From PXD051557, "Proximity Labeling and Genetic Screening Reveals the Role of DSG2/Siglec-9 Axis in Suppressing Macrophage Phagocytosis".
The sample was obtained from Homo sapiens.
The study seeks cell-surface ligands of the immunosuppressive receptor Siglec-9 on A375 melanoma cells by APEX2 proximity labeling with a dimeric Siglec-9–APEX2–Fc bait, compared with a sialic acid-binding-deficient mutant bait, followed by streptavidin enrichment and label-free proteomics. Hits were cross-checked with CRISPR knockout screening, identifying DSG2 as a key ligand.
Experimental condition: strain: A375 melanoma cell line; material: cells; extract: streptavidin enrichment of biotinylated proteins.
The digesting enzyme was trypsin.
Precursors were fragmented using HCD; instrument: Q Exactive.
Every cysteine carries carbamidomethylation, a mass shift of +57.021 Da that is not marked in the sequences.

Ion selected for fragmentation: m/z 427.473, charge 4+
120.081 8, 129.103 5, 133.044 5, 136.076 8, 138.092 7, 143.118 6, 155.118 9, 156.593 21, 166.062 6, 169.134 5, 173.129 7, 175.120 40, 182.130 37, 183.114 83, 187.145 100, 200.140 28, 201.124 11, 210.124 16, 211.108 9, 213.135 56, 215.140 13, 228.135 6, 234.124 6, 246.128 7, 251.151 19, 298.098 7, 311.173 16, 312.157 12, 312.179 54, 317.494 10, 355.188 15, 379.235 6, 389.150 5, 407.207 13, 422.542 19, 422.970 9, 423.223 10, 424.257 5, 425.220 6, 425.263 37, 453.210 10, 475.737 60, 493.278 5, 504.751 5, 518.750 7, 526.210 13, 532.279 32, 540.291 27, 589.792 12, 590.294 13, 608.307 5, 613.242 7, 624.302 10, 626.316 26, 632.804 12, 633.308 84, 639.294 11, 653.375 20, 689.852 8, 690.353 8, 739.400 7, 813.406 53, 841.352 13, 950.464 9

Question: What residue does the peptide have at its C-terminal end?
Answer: R = arginine.

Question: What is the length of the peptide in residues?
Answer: Length: 14 residues.

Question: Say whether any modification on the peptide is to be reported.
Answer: Negative.

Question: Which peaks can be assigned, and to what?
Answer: y1 +R 175.120; y2 +H 312.179; y2^2+ 156.593; y3 +L 425.263; y3^2+ 213.135; y4 +D 540.291; y5 +L 653.375; y6 +C 813.406; y6^2+ 407.207; y7 +H 950.464; y7^2+ 475.737; y7^3+ 317.494; y8^2+ +L 532.279; y8^3+ 355.188; y9^2+ +D 589.792; y10^2+ +S 633.308; y10^3+ 422.542; y11^2+ +L 689.852; b2 +QV 228.135; y10-18^2+ 624.302; b2-18 210.124; b2-17 211.108; b3-18 311.173; b3-17 312.157; b4-18 424.257; b6-18 626.316; b7-18 739.400; b9-18^2+ 518.750; b11-18^2+ 632.804; a2 200.140; precursor-18^4+ 422.970; internal VT-28 173.129; internal VT-18 183.114; internal TL-28 187.145; internal VT 201.124; internal TL 215.140; internal LH 251.151; internal HC 298.098; internal CLD 389.150; internal SDLH 453.210; internal DLHC 526.210; imm C(cam) 133.044; precursor-18^4+ iso1 423.223; y9^2+ iso1 590.294; y11^2+ iso1 690.353

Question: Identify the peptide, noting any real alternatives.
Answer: QVTLSDLHCLDLHR, probability 0.99

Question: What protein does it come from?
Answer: Kelch domain-containing protein 4 (KLHDC4, Q8TBB5), residues 457 to 470.